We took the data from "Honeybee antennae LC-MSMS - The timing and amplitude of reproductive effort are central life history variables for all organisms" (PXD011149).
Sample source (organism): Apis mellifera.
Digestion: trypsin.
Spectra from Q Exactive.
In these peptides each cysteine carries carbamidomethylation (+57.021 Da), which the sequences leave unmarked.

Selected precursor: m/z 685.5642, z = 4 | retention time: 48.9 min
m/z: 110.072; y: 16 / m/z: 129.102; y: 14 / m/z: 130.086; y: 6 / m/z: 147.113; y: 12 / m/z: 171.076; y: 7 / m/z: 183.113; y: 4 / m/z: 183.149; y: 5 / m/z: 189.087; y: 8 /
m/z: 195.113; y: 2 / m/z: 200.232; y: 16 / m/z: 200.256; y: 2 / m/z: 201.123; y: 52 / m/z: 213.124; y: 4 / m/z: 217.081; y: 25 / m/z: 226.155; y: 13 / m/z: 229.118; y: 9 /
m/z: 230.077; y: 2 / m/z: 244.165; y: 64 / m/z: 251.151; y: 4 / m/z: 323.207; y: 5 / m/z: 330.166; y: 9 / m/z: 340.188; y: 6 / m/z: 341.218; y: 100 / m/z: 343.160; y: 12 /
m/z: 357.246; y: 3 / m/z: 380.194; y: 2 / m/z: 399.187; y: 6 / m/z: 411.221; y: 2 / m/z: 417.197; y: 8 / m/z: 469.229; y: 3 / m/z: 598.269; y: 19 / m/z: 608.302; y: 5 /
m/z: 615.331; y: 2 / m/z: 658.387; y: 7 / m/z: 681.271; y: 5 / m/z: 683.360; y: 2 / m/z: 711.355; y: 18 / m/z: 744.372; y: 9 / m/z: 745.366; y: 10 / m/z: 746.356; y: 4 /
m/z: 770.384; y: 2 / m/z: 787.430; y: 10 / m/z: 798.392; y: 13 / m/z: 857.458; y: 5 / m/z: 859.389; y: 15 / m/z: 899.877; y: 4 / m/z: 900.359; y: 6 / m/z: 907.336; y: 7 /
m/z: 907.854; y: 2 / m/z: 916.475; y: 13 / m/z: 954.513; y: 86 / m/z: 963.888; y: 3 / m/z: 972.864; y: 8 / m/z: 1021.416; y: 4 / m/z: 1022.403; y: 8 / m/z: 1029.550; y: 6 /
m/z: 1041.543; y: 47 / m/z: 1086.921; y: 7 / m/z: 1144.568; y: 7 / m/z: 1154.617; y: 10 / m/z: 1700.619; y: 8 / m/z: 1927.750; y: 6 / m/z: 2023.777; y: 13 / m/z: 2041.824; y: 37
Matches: {"DILHEHNVDDNEDHDENMIIPPK": 0.99}
PTMs: none
Theoretical neutral mass: 2738.2242 Da
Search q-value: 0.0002
Neutral mass: 2738.228 Da
Fragment annotation: {"110.072": "imm H", "129.102": "y1-H2O", "130.086": "y1-NH3", "147.113": "y1", "195.113": "internal PP", "201.123": "a2", "226.155": "y2-H2O", "229.118": "b2", "230.077": "internal DN", "244.165": "y2", "251.151": "internal LH", "323.207": "y3-H2O", "341.218": "y3", "380.194": "internal LHE", "608.302": "b5", "681.271": "b17^3", "745.366": "b6", "859.389": "b7", "899.877": "b15^2", "1021.416": "b17^2", "1086.921": "b18^2", "1927.750": "b16", "2023.777": "b17-H2O", "2041.824": "b17"}